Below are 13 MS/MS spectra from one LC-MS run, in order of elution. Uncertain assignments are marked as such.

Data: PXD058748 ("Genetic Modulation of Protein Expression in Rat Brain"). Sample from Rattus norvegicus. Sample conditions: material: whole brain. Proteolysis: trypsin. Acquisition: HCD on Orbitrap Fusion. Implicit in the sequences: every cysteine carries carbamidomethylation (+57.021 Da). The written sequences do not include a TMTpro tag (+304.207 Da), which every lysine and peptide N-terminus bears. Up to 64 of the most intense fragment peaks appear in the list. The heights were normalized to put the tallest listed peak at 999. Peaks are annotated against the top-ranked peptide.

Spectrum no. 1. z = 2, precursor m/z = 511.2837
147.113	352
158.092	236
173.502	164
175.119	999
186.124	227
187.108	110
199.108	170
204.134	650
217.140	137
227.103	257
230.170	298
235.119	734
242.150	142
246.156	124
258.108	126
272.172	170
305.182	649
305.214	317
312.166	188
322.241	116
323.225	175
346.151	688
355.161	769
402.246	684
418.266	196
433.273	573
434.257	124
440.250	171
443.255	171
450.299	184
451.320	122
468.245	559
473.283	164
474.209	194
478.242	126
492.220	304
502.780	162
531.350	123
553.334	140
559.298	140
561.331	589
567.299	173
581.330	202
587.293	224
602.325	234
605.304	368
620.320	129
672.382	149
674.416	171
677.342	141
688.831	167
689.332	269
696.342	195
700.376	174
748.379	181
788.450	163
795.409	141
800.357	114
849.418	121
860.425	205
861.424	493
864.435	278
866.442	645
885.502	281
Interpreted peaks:
m/z 175.119: y1
m/z 402.246: y4
m/z 620.320: b3
m/z 677.342: b4
m/z 748.379: b5
m/z 158.092: y1-NH3
m/z 305.214: cleaved tag
First choice: AEDGAVR
ID confidence: 40%
Neutral mass: 1020.553 Da

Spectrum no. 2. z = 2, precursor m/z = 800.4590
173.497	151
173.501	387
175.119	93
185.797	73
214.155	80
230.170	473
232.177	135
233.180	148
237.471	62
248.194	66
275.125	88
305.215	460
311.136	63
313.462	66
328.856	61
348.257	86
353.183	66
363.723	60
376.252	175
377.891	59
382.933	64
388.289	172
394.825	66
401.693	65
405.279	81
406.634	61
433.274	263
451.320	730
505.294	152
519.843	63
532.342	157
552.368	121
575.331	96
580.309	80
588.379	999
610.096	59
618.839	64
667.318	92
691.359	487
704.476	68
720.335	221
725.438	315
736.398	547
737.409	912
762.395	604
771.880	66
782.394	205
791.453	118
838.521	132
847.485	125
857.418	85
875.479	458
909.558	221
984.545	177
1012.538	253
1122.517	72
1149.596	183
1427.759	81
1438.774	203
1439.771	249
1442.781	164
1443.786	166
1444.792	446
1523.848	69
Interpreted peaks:
m/z 451.320: y1
m/z 588.379: y2
m/z 725.438: y3
m/z 838.521: y4
m/z 909.558: y5
m/z 376.252: b1
m/z 505.294: b2
m/z 691.359: b4
m/z 762.395: b5
m/z 875.479: b6
m/z 1012.538: b7
m/z 1149.596: b8
m/z 348.257: a1
m/z 847.485: a6
m/z 984.545: a7
m/z 791.453: parent-H2O 2+
m/z 305.215: cleaved tag
First choice: AEADALHHK
ID confidence: 99%
Neutral mass: 1598.903 Da; Order not shown by the fragments: A3-D4

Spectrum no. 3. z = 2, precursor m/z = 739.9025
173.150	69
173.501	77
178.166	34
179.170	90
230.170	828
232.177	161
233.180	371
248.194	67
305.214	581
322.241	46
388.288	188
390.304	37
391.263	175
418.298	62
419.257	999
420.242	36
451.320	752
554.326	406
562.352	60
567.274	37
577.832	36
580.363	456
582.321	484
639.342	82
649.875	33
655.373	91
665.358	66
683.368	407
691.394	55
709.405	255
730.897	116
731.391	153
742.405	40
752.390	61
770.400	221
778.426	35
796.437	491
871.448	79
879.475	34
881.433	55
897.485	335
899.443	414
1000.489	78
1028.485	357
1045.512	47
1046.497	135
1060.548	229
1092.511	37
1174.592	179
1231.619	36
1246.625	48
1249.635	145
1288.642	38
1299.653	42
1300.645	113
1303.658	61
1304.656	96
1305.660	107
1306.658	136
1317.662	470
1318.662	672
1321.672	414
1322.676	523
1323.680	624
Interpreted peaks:
m/z 451.320: y1
m/z 580.363: y2
m/z 709.405: y3
m/z 796.437: y4
m/z 683.368: b3
m/z 770.400: b4
m/z 899.443: b5
m/z 1028.485: b6
m/z 562.352: y2-H2O
m/z 691.394: y3-H2O
m/z 778.426: y4-H2O
m/z 665.358: b3-H2O
m/z 752.390: b4-H2O
m/z 881.433: b5-H2O
m/z 655.373: a3
m/z 742.405: a4
m/z 871.448: a5
m/z 1000.489: a6
m/z 730.897: parent-H2O 2+
m/z 731.391: parent-NH3 2+
m/z 305.214: cleaved tag
First choice: YQSSEEK
ID confidence: 35%
Neutral mass: 1477.790 Da

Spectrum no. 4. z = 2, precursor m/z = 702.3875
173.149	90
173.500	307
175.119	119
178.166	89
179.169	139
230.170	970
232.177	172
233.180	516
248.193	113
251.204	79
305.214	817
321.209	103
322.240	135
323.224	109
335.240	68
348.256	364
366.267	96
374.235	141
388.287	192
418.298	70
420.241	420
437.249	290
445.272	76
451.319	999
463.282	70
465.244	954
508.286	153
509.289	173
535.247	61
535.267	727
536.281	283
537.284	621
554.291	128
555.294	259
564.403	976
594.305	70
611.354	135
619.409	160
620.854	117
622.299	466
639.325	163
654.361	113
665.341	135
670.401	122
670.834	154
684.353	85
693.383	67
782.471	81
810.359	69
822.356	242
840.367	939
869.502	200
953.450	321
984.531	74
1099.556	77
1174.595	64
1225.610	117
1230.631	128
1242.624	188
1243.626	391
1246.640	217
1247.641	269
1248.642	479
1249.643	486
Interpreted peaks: no assignments
First choice: unidentified
Neutral mass: 1402.760 Da

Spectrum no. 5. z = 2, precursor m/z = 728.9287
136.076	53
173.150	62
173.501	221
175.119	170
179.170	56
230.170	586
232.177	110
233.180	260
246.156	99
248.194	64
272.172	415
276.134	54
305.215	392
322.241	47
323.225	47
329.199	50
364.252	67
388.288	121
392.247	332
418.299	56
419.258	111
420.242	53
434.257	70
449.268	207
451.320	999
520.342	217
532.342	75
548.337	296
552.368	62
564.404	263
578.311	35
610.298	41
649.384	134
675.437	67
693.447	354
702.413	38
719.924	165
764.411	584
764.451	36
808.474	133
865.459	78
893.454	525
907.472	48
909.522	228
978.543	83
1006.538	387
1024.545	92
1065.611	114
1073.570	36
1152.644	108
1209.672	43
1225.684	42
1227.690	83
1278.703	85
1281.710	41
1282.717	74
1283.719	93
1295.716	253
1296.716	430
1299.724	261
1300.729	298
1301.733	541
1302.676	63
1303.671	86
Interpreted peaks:
m/z 451.320: y1
m/z 564.404: y2
m/z 693.447: y3
m/z 808.474: y4
m/z 909.522: y5
m/z 1065.611: y7
m/z 392.247: b1
m/z 449.268: b2
m/z 548.337: b3
m/z 649.384: b4
m/z 764.411: b5
m/z 893.454: b6
m/z 1006.538: b7
m/z 675.437: y3-H2O
m/z 364.252: a1
m/z 520.342: a3
m/z 865.459: a6
m/z 978.543: a7
m/z 719.924: parent-H2O 2+
m/z 305.215: cleaved tag
First choice: SGVTDEIK
ID confidence: 95%
Neutral mass: 1455.843 Da; Order not shown by the fragments: none

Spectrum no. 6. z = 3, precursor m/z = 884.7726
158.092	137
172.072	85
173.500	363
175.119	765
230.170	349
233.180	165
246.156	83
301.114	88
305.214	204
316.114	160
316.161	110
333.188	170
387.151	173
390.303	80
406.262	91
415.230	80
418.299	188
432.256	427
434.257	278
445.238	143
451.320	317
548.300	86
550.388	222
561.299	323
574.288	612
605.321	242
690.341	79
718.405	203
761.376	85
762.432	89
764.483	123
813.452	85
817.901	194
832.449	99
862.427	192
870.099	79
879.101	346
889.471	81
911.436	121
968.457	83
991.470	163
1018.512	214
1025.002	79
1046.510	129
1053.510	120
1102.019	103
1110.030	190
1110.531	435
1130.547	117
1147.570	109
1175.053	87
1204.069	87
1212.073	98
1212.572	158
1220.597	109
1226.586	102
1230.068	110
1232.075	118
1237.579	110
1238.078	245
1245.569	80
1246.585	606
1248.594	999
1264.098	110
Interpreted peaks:
m/z 175.119: y1
m/z 246.156: y2
m/z 333.188: y3
m/z 432.256: y4
m/z 561.299: y5
m/z 690.341: y6
m/z 761.376: y7
m/z 862.427: y8
m/z 991.470: y9
m/z 1147.570: y10
m/z 574.288: y10 2+
m/z 817.901: y15 2+
m/z 1110.030: y21 2+
m/z 434.257: b1
m/z 548.300: b2
m/z 605.321: b3
m/z 718.405: b4
m/z 832.449: b5
m/z 889.471: b6
m/z 1018.512: b7
m/z 1046.510: b17 2+
m/z 158.092: y1-NH3
m/z 316.161: y3-NH3
m/z 415.230: y4-NH3
m/z 1130.547: y10-NH3
m/z 1245.569: y11-NH3
m/z 1102.019: b18-H2O 2+
m/z 406.262: a1
m/z 879.101: parent-NH3 3+
m/z 172.072: NG internal
m/z 301.114: NGE internal
m/z 305.214: cleaved tag
m/z 1110.531: y21 2+ M+1
First choice: ENGINGELTSADRETAEEVSAR
ID confidence: 99%
Neutral mass: 2651.296 Da; Order not shown by the fragments: L8-D12

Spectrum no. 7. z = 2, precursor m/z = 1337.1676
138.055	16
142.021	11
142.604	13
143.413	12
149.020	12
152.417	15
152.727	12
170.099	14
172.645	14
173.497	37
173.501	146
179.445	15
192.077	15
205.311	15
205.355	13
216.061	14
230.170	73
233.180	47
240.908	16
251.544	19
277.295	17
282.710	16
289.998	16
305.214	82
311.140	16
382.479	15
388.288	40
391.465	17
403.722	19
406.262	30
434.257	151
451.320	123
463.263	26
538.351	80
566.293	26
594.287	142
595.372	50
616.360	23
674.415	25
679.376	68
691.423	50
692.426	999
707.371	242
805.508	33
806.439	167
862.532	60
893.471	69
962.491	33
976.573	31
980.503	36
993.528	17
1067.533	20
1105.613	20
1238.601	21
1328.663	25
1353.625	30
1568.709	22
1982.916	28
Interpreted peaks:
m/z 451.320: y1
m/z 538.351: y2
m/z 595.372: y3
m/z 692.426: y4
m/z 805.508: y5
m/z 862.532: y6
m/z 976.573: y7
m/z 1105.613: y8
m/z 434.257: b1
m/z 594.287: b2
m/z 707.371: b3
m/z 806.439: b4
m/z 893.471: b5
m/z 980.503: b6
m/z 1067.533: b7
m/z 1238.601: b9
m/z 1353.625: b10
m/z 1568.709: b12
m/z 674.415: y4-H2O
m/z 962.491: b6-H2O
m/z 406.262: a1
m/z 566.293: a2
m/z 679.376: a3
m/z 1328.663: parent-NH3 2+
m/z 305.214: cleaved tag
First choice: ECLVSSSGNDNTENGLPGSK
ID confidence: 99%
Neutral mass: 2672.321 Da; Order not shown by the fragments: G8-N9, N11-T12

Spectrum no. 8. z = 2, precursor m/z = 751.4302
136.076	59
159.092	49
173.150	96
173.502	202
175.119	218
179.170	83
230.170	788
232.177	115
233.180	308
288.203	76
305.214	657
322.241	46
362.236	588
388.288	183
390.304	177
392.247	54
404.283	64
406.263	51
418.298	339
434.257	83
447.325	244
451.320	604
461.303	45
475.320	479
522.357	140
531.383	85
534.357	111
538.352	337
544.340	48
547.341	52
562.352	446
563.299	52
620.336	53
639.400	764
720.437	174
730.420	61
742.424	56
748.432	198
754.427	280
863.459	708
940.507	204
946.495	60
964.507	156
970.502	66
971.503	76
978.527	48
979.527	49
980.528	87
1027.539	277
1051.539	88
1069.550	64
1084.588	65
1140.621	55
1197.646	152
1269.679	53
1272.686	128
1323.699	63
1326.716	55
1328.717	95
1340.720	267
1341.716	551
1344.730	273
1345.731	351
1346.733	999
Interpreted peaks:
m/z 451.320: y1
m/z 538.352: y2
m/z 754.427: y4
m/z 434.257: y5 2+
m/z 1027.539: y6
m/z 1140.621: y7
m/z 362.236: b1
m/z 475.320: b2
m/z 748.432: b4
m/z 964.507: b6
m/z 1051.539: b7
m/z 730.420: b4-H2O
m/z 946.495: b6-H2O
m/z 447.325: a2
m/z 720.437: a4
m/z 742.424: parent-H2O 2+
m/z 305.214: cleaved tag
First choice: GLCLESSK
ID confidence: 80%
Neutral mass: 1500.846 Da

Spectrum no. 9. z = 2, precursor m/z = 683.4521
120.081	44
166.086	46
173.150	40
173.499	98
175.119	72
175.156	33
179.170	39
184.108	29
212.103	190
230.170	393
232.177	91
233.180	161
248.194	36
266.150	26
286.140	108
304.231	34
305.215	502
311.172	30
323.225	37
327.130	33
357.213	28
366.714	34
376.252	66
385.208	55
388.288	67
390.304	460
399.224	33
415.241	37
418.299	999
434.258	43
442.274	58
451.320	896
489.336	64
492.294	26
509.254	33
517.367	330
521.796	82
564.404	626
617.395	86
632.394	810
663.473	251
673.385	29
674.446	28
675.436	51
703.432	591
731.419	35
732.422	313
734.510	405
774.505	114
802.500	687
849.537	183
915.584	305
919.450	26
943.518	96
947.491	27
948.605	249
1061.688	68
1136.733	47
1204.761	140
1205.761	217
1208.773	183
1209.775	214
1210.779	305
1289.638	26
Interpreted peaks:
m/z 451.320: y1
m/z 564.404: y2
m/z 663.473: y3
m/z 734.510: y4
m/z 849.537: y5
m/z 948.605: y6
m/z 418.299: b1
m/z 517.367: b2
m/z 632.394: b3
m/z 703.432: b4
m/z 802.500: b5
m/z 915.584: b6
m/z 390.304: a1
m/z 675.436: a4
m/z 774.505: a5
m/z 674.446: parent-H2O 2+
m/z 286.140: VDA internal
m/z 385.208: VDAV internal
m/z 399.224: DAVI internal
m/z 305.215: cleaved tag
First choice: IVDAVIK
ID confidence: 90%
Neutral mass: 1364.890 Da; Order not shown by the fragments: none

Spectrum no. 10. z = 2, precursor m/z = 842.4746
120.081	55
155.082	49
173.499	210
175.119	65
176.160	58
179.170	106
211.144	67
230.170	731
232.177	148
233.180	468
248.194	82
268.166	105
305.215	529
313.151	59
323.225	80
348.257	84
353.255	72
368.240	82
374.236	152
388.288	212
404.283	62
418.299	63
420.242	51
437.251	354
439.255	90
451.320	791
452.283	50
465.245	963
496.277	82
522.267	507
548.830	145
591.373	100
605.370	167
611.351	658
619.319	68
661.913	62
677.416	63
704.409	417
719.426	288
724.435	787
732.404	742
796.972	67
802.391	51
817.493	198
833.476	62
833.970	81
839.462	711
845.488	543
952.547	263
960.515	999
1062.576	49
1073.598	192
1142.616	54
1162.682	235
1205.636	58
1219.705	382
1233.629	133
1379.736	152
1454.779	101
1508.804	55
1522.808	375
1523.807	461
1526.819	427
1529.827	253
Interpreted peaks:
m/z 451.320: y1
m/z 611.351: y2
m/z 724.435: y3
m/z 839.462: y4
m/z 952.547: y5
m/z 1162.682: y7
m/z 1219.705: y8
m/z 465.245: b1
m/z 522.267: b2
m/z 619.319: b3
m/z 732.404: b4
m/z 845.488: b5
m/z 960.515: b6
m/z 1073.598: b7
m/z 1233.629: b8
m/z 437.251: a1
m/z 704.409: a4
m/z 817.493: a5
m/z 1205.636: a8
m/z 833.476: parent-H2O 2+
m/z 833.970: parent-NH3 2+
m/z 155.082: GP internal
m/z 211.144: PL internal
m/z 268.166: GPL internal
m/z 439.255: PLID internal
m/z 305.215: cleaved tag
First choice: CGPLIDLCK
ID confidence: 99%
Neutral mass: 1682.935 Da; Order not shown by the fragments: none

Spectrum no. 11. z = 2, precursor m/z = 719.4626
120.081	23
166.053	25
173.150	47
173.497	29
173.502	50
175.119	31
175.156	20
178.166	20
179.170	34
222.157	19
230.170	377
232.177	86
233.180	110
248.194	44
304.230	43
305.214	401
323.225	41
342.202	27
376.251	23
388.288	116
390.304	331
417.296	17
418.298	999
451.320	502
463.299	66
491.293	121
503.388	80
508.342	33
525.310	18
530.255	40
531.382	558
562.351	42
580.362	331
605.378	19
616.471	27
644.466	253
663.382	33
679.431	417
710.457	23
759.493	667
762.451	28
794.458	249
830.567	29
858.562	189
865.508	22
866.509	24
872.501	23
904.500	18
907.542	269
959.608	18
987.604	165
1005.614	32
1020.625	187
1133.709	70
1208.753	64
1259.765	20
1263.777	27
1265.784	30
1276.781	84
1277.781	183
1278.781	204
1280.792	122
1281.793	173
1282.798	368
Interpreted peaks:
m/z 451.320: y1
m/z 580.362: y2
m/z 679.431: y3
m/z 794.458: y4
m/z 907.542: y5
m/z 1020.625: y6
m/z 418.298: b1
m/z 531.382: b2
m/z 644.466: b3
m/z 759.493: b4
m/z 858.562: b5
m/z 987.604: b6
m/z 562.351: y2-H2O
m/z 390.304: a1
m/z 503.388: a2
m/z 616.471: a3
m/z 830.567: a5
m/z 959.608: a6
m/z 710.457: parent-H2O 2+
m/z 342.202: ILD internal
m/z 305.214: cleaved tag
First choice: LILDVEK
ID confidence: 90%
Neutral mass: 1436.911 Da; Order not shown by the fragments: none

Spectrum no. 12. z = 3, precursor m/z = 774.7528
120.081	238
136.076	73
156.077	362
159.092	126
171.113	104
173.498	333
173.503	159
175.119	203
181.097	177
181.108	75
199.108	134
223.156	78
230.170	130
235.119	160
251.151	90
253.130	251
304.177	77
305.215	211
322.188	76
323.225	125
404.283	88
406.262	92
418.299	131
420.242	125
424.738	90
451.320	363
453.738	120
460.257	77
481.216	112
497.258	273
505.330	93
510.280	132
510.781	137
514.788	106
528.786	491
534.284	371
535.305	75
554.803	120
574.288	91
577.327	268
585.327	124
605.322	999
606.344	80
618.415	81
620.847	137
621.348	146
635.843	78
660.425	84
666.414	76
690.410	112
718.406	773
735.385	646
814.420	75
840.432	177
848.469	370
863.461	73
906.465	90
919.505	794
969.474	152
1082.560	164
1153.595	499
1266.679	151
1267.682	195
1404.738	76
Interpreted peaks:
m/z 175.119: y1
m/z 497.258: y4
m/z 840.432: y7
m/z 969.474: y8
m/z 1082.560: y9
m/z 1153.595: y10
m/z 1266.679: y11
m/z 406.262: b1
m/z 535.305: b2
m/z 606.344: b3
m/z 735.385: b4
m/z 848.469: b5
m/z 919.505: b6
m/z 528.786: b7 2+
m/z 585.327: b8 2+
m/z 620.847: b9 2+
m/z 322.188: IAH internal
m/z 305.215: cleaved tag
m/z 621.348: b9 2+ M+1
m/z 1267.682: y11 M+1
First choice: TEAEIAHIALETLEGHQR
ID confidence: 99%
Neutral mass: 2321.237 Da; Order not shown by the fragments: T12-E14, G15-Q17

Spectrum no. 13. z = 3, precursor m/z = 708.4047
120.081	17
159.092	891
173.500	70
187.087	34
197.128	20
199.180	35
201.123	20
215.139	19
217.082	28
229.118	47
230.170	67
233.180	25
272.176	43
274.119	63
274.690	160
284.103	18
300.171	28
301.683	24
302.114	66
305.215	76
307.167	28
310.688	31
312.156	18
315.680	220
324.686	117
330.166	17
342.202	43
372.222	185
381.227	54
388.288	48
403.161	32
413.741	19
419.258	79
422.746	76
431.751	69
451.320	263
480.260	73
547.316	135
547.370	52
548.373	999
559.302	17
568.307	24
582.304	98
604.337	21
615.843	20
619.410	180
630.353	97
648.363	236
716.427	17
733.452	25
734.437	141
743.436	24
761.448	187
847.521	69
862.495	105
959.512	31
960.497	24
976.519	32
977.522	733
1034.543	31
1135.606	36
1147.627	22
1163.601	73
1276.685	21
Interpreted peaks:
m/z 451.320: y1
m/z 548.373: y2
m/z 274.690: y2 2+
m/z 619.410: y3
m/z 734.437: y4
m/z 847.521: y5
m/z 419.258: b1
m/z 547.316: b2
m/z 648.363: b3
m/z 761.448: b4
m/z 862.495: b5
m/z 977.522: b6
m/z 1163.601: b7
m/z 1276.685: b8
m/z 716.427: y4-H2O
m/z 630.353: b3-H2O
m/z 743.436: b4-H2O
m/z 959.512: b6-H2O
m/z 960.497: b6-NH3
m/z 733.452: a4
m/z 1135.606: a7
m/z 197.128: TL-H2O internal
m/z 201.123: LD-CO internal
m/z 215.139: TL internal
m/z 217.082: TD internal
m/z 229.118: LD internal
m/z 272.176: WL-CO internal
m/z 274.119: DW-CO internal
m/z 300.171: WL internal
m/z 302.114: DW internal
m/z 312.156: LTD-H2O internal
m/z 330.166: LTD internal
m/z 342.202: LLD internal
m/z 403.161: TDW internal
m/z 159.092: imm W
m/z 305.215: cleaved tag
First choice: NQTLTDWLLDAPK
ID confidence: 99%
Neutral mass: 2122.192 Da; Order not shown by the fragments: none